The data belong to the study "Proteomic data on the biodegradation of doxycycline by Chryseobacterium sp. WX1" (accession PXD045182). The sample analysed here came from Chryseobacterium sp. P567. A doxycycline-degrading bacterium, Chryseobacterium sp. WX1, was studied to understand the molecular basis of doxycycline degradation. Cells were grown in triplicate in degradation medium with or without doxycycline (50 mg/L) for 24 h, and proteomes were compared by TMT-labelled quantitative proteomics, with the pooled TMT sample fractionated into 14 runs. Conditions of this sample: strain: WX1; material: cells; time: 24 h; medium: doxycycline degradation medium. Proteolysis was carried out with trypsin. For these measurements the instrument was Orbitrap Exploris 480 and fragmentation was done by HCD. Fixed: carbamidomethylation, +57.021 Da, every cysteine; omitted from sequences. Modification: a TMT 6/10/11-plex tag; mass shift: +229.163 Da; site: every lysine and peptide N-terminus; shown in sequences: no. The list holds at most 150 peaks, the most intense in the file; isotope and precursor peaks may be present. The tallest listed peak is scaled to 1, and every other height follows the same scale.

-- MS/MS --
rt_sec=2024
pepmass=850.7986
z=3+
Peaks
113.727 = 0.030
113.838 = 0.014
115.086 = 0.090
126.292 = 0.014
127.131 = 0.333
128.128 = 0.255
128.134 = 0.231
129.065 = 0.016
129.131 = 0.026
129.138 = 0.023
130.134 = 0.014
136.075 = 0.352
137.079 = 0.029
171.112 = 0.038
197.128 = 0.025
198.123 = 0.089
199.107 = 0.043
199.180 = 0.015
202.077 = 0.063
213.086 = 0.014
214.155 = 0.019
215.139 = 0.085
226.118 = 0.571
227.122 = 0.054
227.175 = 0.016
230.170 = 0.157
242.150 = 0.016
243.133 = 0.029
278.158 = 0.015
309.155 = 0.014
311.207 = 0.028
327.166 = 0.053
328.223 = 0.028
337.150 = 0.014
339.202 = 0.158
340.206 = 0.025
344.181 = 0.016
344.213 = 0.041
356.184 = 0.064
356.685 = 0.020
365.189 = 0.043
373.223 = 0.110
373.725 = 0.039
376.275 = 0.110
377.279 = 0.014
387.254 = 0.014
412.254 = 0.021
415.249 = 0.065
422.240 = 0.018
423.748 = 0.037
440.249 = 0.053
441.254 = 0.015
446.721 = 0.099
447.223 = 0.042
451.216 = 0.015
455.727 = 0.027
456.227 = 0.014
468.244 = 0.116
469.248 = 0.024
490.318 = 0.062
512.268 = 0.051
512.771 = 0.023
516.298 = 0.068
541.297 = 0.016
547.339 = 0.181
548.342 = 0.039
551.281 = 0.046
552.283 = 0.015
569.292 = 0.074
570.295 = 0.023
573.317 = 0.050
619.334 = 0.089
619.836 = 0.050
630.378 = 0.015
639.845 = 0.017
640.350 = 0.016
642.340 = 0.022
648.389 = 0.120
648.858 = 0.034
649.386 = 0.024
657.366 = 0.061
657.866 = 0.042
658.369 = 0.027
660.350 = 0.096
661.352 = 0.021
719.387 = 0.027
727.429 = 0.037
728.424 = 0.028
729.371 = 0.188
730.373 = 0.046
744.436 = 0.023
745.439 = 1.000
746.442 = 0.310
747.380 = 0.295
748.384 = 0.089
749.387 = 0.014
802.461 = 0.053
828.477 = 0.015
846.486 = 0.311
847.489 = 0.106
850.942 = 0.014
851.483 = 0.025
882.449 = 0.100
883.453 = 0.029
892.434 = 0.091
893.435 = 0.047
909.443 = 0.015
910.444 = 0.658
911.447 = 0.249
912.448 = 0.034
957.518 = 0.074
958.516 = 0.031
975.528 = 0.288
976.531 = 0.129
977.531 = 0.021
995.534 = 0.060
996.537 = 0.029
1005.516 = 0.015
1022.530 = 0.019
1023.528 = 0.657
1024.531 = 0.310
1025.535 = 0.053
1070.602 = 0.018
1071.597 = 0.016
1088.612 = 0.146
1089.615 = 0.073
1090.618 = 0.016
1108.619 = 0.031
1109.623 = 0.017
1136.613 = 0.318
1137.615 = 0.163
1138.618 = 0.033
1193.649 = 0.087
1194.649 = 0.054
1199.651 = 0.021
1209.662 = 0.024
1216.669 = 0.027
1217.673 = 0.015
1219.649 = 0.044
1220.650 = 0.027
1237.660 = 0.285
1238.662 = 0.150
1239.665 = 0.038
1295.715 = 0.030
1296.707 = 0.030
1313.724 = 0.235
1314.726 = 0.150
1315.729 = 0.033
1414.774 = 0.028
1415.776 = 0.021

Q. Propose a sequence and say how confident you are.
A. NATGSSYLITPQIETPTGNK
Estimated probability: 0.99

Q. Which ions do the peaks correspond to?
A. 127.131 reporter ion, 128.128 reporter ion, 128.134 reporter ion, 129.131 reporter ion, 129.138 reporter ion, 130.134 reporter ion, 136.075 Imm-Y, 137.079 Imm-Y M+1, 171.112 internal TP-CO, 197.128 internal IT-H2O, 198.123 internal PQ-CO, 199.107 internal TP, 199.180 internal LI-CO, 214.155 internal QI-CO, 215.139 internal IT, 226.118 internal PQ, 227.122 internal PQ M+1, 227.175 internal LI, 230.170 tag ion, 242.150 internal QI, 243.133 internal IE, 309.155 internal TPQ-H2O, 327.166 internal TPQ, 328.223 internal LIT, 339.202 internal PQI, 340.206 internal PQI M+1, 344.181 internal IET, 344.213 b1, 373.223 y5++, 373.725 y5++ M+1, 376.275 y1, 377.279 y1 M+1, 387.254 a2, 415.249 b2, 423.748 y6++, 440.249 internal ITPQ, 441.254 internal ITPQ M+1, 451.216 internal SSYL, 468.244 internal PQIE, 469.248 internal PQIE M+1, 490.318 y2, 516.298 b3, 547.339 y3, 548.342 y3 M+1, 569.292 internal PQIET, 570.295 internal PQIET M+1, 573.317 b4, 630.378 y4-H2O, 642.340 b5-H2O, 648.389 y4, 648.858 y10-NH3++, 649.386 y4 M+1, 657.366 y10++, 657.866 y10++ M+1, 658.369 y10++ M+2, 660.350 b5, 661.352 b5 M+1, 719.387 a6, 727.429 y5-H2O, 729.371 b6-H2O, 730.373 b6-H2O M+1, 745.439 y5, 746.442 y5 M+1, 747.380 b6, 748.384 b6 M+1, 749.387 b6 M+2, 828.477 y6-H2O, 846.486 y6, 847.489 y6 M+1, 882.449 a7, 883.453 a7 M+1, 892.434 b7-H2O, 893.435 b7-H2O M+1, 910.444 b7, 911.447 b7 M+1, 912.448 b7 M+2, 957.518 y7-H2O, 958.516 y7-H2O M+1, 975.528 y7, 976.531 y7 M+1, 977.531 y7 M+2, 995.534 a8, 996.537 a8 M+1, 1005.516 b8-H2O, 1023.528 b8, 1024.531 b8 M+1, 1025.535 b8 M+2, 1070.602 y8-H2O, 1071.597 y8-H2O M+1, 1088.612 y8, 1089.615 y8 M+1, 1090.618 y8 M+2, 1108.619 a9, 1109.623 a9 M+1, 1136.613 b9, 1137.615 b9 M+1, 1138.618 b9 M+2, 1199.651 y9-NH3, 1209.662 a10, 1216.669 y9, 1217.673 y9 M+1, 1219.649 b10-H2O, 1220.650 b10-H2O M+1, 1237.660 b10, 1238.662 b10 M+1, 1239.665 b10 M+2, 1295.715 y10-H2O, 1296.707 y10-NH3, 1313.724 y10, 1314.726 y10 M+1, 1315.729 y10 M+2, 1414.774 y11, 1415.776 y11 M+1

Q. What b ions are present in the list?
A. b1, b2, b3, b4, b5, b6, b7, b8, b9 and b10.

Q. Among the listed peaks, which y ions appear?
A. y1, y2, y3, y4, y5, y6, y7, y8, y9, y10 and y11.

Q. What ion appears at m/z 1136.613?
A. At m/z 1136.613 the ion is b9, which denotes the first 9 residues (NATGSSYLI), charge 1+.

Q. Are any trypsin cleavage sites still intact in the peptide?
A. There are none.